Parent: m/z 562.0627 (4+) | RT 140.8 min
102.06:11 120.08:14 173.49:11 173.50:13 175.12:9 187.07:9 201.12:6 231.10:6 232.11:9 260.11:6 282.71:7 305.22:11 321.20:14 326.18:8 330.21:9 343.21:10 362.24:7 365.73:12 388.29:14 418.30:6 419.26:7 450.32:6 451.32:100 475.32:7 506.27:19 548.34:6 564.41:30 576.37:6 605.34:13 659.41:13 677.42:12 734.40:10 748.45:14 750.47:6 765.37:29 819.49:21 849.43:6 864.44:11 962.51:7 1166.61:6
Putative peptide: IDADK(+304.21)DGFVTEGELK(+304.21) [leaning, 80%]
Peak annotations: 102.06 immonium E; 120.08 immonium F; 201.12 a2; 282.71 y2^2; 305.22 intact tag; 451.32 y1; 564.41 y2; 605.34 y8-NH3^2; 734.40 DADK(+304.21) internal; 750.47 y4; 962.51 b6; 1166.61 b8

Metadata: Material from Mus musculus was analysed. The sample was digested using trypsin. Instrument: Orbitrap Fusion (fragmentation by HCD).